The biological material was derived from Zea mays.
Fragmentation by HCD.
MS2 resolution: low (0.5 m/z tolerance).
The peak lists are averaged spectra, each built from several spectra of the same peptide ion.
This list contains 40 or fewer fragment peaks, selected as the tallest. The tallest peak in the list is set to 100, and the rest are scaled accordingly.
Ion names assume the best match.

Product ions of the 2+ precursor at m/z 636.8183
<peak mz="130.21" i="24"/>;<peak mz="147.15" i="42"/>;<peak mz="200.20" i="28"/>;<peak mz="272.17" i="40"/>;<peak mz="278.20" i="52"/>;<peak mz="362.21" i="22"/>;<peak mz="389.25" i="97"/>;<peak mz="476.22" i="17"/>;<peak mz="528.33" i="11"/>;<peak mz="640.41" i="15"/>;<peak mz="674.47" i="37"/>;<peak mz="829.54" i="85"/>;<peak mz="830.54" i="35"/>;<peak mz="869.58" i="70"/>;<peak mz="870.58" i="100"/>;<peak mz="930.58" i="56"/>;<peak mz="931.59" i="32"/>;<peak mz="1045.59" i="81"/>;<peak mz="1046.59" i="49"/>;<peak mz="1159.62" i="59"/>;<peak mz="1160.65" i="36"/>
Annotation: y1-NH3 (130.21), y1 (147.15), a2 (200.20), y2 (278.20), y3-NH3 (389.25), y6 (829.54), y6 isotope (830.54), y7 (930.58), y7 isotope (931.59), y8 (1045.59), y8 isotope (1046.59), y9 (1159.62), y9 isotope (1160.65)
Suggested sequence: INDTYFIQMK
Assignment confidence: 99%
Mods: none
Calculated mass: 1271.6220 Da
Share of listed intensity explained: 68%